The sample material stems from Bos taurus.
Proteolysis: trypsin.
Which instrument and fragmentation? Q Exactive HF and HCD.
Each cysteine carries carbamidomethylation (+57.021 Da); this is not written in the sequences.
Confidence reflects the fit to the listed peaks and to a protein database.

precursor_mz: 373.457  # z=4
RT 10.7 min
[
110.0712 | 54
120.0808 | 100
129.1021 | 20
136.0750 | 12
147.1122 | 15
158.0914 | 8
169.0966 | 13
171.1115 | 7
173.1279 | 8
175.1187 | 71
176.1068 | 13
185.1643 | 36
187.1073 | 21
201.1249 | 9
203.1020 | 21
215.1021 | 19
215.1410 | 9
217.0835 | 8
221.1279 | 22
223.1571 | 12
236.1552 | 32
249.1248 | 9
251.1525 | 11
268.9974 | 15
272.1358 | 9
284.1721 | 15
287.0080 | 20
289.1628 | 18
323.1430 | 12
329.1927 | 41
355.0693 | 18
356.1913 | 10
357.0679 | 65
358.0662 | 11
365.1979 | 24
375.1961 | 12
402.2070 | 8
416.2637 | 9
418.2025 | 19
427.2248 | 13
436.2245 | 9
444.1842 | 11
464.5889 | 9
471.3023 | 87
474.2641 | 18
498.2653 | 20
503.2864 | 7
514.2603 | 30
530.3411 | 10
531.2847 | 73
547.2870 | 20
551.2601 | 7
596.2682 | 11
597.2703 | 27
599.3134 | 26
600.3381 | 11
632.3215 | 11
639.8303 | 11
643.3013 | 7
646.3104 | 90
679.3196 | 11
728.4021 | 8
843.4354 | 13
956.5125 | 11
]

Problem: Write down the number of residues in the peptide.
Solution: 13 residues long.

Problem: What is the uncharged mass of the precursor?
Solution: Neutral mass: 1489.799 Da; formula: (m/z − 1.00728) × 4.

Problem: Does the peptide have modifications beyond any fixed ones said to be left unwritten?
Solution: No modifications to list.

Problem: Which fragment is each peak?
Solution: y1 (175.1187) | y4 (471.3023) | y4²⁺ (236.1552) | y5 (600.3381) | y6 (728.4021) | y7 (843.4354) | y8 (956.5125) | y9²⁺ (547.2870) | y9³⁺ (365.1979) | y11²⁺ (639.8303) | y12³⁺ (464.5889) | y1-NH3 (158.0914) | y6-NH3²⁺ (356.1913) | a2 (185.1643) | GQH internal (323.1430) | Imm-H (110.0712)

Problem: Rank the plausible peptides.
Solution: VLGQHLDQEPAKR [0.99]